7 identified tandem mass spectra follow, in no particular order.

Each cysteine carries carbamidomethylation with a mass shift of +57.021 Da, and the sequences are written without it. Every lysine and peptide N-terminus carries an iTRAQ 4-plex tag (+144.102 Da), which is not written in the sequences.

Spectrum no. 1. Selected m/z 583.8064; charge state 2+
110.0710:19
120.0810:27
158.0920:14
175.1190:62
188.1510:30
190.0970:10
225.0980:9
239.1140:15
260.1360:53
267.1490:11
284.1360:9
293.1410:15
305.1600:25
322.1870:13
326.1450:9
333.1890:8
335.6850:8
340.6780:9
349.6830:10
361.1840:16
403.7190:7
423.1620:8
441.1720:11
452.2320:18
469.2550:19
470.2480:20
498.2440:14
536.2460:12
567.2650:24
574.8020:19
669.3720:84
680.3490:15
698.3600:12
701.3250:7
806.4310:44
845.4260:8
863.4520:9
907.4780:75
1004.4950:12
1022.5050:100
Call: DTHSLFFR
Certainty: 99%
PTMs: only the fixed ones; Calculated mass: 1165.6002 Da; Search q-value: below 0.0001; Order not shown by the fragments: none
Peak identities:
* 669.3720 = y5
* 907.4780 = y7
* 175.1190 = y1
* 260.1360 = b1
* 806.4310 = y6
* 120.0810 = immonium F
* 305.1600 = y2-NH3
* 567.2650 = b4-H2O
* 470.2480 = a3
* 469.2550 = y3
* 574.8020 = prec-H2O++
* 110.0710 = immonium H
* 452.2320 = y3-NH3
* 361.1840 = b2
* 239.1140 = internal TH
* 680.3490 = b5-H2O
* 293.1410 = b4++
* 498.2440 = b3
* 158.0920 = y1-NH3
* 322.1870 = y2
* 698.3600 = b5
* 349.6830 = b5++
* 326.1450 = internal THS
* 225.0980 = internal HS
* 284.1360 = b4-H2O++
* 340.6780 = b5-H2O++
* 333.1890 = a2
* 845.4260 = b6
* 403.7190 = y6++

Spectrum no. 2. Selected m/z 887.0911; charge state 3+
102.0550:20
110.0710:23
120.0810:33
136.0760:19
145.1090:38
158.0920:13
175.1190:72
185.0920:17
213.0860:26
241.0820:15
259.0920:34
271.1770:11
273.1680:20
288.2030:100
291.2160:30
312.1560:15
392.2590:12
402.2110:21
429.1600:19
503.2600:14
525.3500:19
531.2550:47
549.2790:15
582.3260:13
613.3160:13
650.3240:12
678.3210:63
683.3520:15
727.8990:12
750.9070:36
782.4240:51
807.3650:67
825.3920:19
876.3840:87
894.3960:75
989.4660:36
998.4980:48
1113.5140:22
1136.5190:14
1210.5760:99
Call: QEEFESIEEALPDTDVLYMTR
Certainty: 99%
PTMs: only the fixed ones; Calculated mass: 2658.2493 Da; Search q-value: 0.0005; Order not shown by the fragments: I7-E8, E9-L11, P12-D13, T14-D15, L17-T20
Peak identities:
* 1210.5760 = y10
* 876.3840 = b6-H2O
* 894.3960 = b6
* 175.1190 = y1
* 807.3650 = b5
* 678.3210 = b4
* 782.4240 = y6
* 998.4980 = y8
* 531.2550 = b3
* 145.1090 = whole tag
* 989.4660 = b7-H2O
* 259.0920 = internal EE
* 120.0810 = immonium F
* 213.0860 = internal PD
* 402.2110 = b2
* 273.1680 = b1
* 102.0550 = immonium E
* 429.1600 = internal PDTD
* 136.0760 = immonium Y
* 185.0920 = internal PD-CO
* 241.0820 = internal EE-H2O
* 683.3520 = y5
* 1136.5190 = b8
* 503.2600 = a3
* 158.0920 = y1-NH3
* 650.3240 = a4

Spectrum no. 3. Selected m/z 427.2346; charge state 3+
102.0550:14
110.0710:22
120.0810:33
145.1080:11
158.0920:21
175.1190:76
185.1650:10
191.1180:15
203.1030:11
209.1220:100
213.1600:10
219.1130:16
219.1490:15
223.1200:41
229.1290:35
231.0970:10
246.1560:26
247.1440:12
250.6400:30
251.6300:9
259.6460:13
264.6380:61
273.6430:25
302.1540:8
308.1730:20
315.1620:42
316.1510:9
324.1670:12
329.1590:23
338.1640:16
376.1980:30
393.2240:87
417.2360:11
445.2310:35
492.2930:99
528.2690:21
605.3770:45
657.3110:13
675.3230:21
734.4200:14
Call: YHTEIVFAR
Certainty: 99%
PTMs: only the fixed ones; Calculated mass: 1278.6843 Da; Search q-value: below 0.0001; Order not shown by the fragments: none
Peak identities:
* 492.2930 = y4
* 393.2240 = y3
* 175.1190 = y1
* 264.6380 = b3-H2O++
* 605.3770 = y5
* 223.1200 = b2++
* 445.2310 = b2
* 229.1290 = y2-NH3
* 120.0810 = immonium F
* 376.1980 = y3-NH3
* 246.1560 = y2
* 273.6430 = b3++
* 329.1590 = b4-H2O++
* 110.0710 = immonium H
* 158.0920 = y1-NH3
* 675.3230 = b4
* 528.2690 = b3-H2O
* 308.1730 = b1
* 338.1640 = b4++
* 219.1130 = internal FA
* 219.1490 = internal VF-CO
* 191.1180 = internal FA-CO
* 734.4200 = y6
* 102.0550 = immonium E
* 657.3110 = b4-H2O
* 247.1440 = internal VF
* 203.1030 = internal TE-CO
* 145.1080 = whole tag
* 417.2360 = a2
* 185.1650 = internal IV-CO
* 231.0970 = internal TE
* 213.1600 = internal IV

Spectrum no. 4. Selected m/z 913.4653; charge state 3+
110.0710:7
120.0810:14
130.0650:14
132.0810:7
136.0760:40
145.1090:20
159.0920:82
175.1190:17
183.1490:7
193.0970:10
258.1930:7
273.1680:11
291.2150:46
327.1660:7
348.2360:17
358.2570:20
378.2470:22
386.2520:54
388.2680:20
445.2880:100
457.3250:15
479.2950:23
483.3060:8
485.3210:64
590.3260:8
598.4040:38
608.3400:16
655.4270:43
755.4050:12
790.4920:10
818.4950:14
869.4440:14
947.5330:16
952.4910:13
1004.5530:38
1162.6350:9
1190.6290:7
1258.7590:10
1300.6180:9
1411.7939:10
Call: GALVLGYEGWLAGYQM(+15.99)NFETSK
Certainty: 99%
PTMs: oxidation on M16; Calculated mass: 2737.3665 Da; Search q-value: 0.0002; Order not shown by the fragments: G1-A2, L11-M16
Peak identities:
* 159.0920 = immonium W
* 485.3210 = b4
* 386.2520 = b3
* 291.2150 = y1
* 655.4270 = b6
* 136.0760 = immonium Y
* 1004.5530 = b9
* 598.4040 = b5
* 479.2950 = y3
* 378.2470 = y2
* 145.1090 = whole tag
* 358.2570 = a3
* 947.5330 = b8
* 608.3400 = y4
* 457.3250 = a4
* 869.4440 = y6
* 818.4950 = b7
* 120.0810 = immonium F
* 952.4910 = y7-CH4SO
* 755.4050 = y5
* 273.1680 = b2
* 790.4920 = a7
* 1162.6350 = a10
* 590.3260 = y4-H2O
* 1190.6290 = b10

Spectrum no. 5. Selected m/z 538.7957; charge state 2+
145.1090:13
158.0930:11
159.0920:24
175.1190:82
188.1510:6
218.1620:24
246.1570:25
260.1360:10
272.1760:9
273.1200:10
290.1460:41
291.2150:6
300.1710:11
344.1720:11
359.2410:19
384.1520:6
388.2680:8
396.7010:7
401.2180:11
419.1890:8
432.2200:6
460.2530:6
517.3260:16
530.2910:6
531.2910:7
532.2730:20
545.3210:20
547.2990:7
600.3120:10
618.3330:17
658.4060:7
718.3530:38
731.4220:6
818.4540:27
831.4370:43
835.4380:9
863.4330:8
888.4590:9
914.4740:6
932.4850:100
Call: TLWIEDR
Certainty: 99%
PTMs: only the fixed ones; Calculated mass: 1075.5784 Da; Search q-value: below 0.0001; Order not shown by the fragments: none
Peak identities:
* 175.1190 = y1
* 831.4370 = y6
* 290.1460 = y2
* 718.3530 = y5
* 246.1570 = b1
* 218.1620 = a1
* 159.0920 = immonium W
* 532.2730 = y4
* 545.3210 = b3
* 359.2410 = b2
* 517.3260 = a3
* 145.1090 = whole tag
* 300.1710 = internal LW
* 158.0930 = y1-NH3
* 273.1200 = y2-NH3
* 272.1760 = internal LW-CO
* 419.1890 = y3
* 658.4060 = b4

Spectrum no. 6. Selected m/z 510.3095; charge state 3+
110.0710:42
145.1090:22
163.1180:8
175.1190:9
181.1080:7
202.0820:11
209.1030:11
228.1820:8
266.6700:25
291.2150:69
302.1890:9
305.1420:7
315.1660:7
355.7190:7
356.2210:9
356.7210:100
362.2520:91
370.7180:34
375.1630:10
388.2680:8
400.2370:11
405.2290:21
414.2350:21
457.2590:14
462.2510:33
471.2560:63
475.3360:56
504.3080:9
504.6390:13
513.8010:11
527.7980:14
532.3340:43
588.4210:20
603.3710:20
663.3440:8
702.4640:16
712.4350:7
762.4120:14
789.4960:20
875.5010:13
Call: KDAHSNLLAK
Certainty: 99%
PTMs: only the fixed ones; Calculated mass: 1527.9098 Da; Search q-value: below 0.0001; Order not shown by the fragments: K1-D2
Peak identities:
* 362.2520 = y2
* 291.2150 = y1
* 471.2560 = b6++
* 475.3360 = y3
* 532.3340 = b2
* 110.0710 = immonium H
* 370.7180 = b4++
* 462.2510 = b6-H2O++
* 266.6700 = b2++
* 145.1090 = whole tag
* 414.2350 = b5++
* 405.2290 = b5-H2O++
* 588.4210 = y4
* 603.3710 = b3
* 789.4960 = y6
* 702.4640 = y5
* 527.7980 = b7++
* 504.6390 = prec-NH3+++
* 209.1030 = internal AH
* 202.0820 = internal SN
* 302.1890 = b3++
* 504.3080 = prec-H2O+++
* 181.1080 = internal AH-CO
* 315.1660 = internal SNL

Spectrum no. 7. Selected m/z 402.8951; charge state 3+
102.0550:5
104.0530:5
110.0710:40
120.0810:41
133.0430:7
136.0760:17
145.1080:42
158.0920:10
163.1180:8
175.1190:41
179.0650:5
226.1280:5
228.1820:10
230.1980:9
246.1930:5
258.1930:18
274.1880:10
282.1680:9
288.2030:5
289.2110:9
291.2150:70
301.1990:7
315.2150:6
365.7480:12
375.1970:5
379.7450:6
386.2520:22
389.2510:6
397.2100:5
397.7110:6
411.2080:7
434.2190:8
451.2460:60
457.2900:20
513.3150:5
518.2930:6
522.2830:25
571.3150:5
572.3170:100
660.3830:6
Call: IQADIACK
Certainty: 99%
PTMs: only the fixed ones; Calculated mass: 1205.6682 Da; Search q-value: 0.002; Order not shown by the fragments: none
Peak identities:
* 572.3170 = b4
* 291.2150 = y1
* 451.2460 = y2
* 145.1080 = whole tag
* 522.2830 = y3
* 386.2520 = b2
* 457.2900 = b3
* 258.1930 = b1
* 274.1880 = y1-NH3
* 230.1980 = a1
* 434.2190 = y2-NH3
* 133.0430 = immonium C(cam)
* 226.1280 = y2++

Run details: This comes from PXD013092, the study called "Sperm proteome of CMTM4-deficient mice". Biological source: Mus musculus. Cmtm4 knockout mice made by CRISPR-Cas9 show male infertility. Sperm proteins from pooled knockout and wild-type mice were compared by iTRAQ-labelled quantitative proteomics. The sample: material: sperm; itraq mix: Cmtm4 knockout and wild type. Proteins were proteolysed with trypsin. The mass spectrometer was Q Exactive.